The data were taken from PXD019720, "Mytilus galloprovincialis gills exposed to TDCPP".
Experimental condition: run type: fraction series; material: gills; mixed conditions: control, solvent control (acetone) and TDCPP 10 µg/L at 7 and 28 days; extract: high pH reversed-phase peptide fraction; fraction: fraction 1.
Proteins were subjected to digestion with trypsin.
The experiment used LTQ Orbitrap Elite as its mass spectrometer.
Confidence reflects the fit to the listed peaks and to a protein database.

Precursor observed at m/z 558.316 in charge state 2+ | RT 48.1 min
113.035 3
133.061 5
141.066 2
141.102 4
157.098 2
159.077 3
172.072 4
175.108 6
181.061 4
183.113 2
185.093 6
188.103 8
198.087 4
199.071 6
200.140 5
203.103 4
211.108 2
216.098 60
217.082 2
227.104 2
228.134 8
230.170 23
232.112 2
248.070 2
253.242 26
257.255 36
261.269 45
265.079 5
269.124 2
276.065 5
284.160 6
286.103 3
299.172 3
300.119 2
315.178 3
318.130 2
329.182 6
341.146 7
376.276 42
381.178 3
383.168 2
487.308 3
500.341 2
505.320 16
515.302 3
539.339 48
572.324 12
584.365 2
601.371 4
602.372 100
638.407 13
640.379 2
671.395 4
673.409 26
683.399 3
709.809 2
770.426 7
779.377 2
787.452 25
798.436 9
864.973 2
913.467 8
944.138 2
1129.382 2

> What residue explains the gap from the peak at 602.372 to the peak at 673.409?
For a gap of 71.037, the match is alanine (A), with residue mass 71.037.

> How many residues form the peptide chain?
Residue count: 8.

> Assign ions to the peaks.
376.276: y1 +K(+229.16)
505.320: y2 +E
602.372: y3 +P
673.409: y4 +A
787.452: y5 +N
216.098: b2 +TN
329.182: b3 +I
487.308: y2-H2O
584.365: y3-H2O
770.426: y5-NH3
198.087: b2-H2O
199.071: b2-NH3
188.103: a2
200.140: internal NI-CO
227.104: internal PE
228.134: internal NI
299.172: internal INA
230.170: intact tag

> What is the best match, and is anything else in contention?
TNINAPEK(+229.16)
Reliability: confident, 99%

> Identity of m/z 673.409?
At m/z 673.409 the ion is y4, which denotes the last 4 residues (APEK), charge 1+.

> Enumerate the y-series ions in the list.
y1, y2, y3, y4 and y5.

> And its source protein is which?
Uncharacterized protein (MGAL_10B048345, A0A8B6EE40), residues 653 to 660.

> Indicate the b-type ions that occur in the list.
b2 and b3.